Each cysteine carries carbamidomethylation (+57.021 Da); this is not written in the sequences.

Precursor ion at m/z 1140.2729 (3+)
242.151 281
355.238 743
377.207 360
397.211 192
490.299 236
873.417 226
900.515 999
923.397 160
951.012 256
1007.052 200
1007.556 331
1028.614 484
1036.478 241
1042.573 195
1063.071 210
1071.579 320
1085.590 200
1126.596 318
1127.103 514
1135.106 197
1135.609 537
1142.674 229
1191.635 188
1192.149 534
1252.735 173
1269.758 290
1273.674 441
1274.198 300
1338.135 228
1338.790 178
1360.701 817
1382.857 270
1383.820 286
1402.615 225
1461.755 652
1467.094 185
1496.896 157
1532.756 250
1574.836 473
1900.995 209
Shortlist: {"ILQMEEEYIQQLCEDIIQ(deam)LKPDVVITEK": "35%"}
Measured neutral mass: 3417.797 Da
Fragment matches: y8 900.515 | b3 355.238 | y19²⁺ 1135.609 | y20²⁺ 1192.149 | y19-NH3²⁺ 1127.103 | y9 1028.614 | y21²⁺ 1273.674 | y3 377.207 | y17²⁺ 1007.556 | y18²⁺ 1071.579 | y19-H2O²⁺ 1126.596 | y12 1383.820 | int LQ 242.151 | y16²⁺ 951.012 | y25²⁺ 1532.756 | b8 1036.478 | y4 490.299 | b7 873.417 | y18-NH3²⁺ 1063.071 | y16 1900.995 | y11-H2O 1252.735 | y13 1496.896

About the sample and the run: This sample is of Homo sapiens origin. Urea lysis, FASP trypsin digestion; nanoLC (EASY nLC 1200, 30 cm C18, 150 min gradient) on Q Exactive HF-X, data-dependent acquisition, HCD top 60. The sample: strain: HK-2; material: cells. Proteins were cut into peptides with trypsin. Spectra were acquired by HCD fragmentation.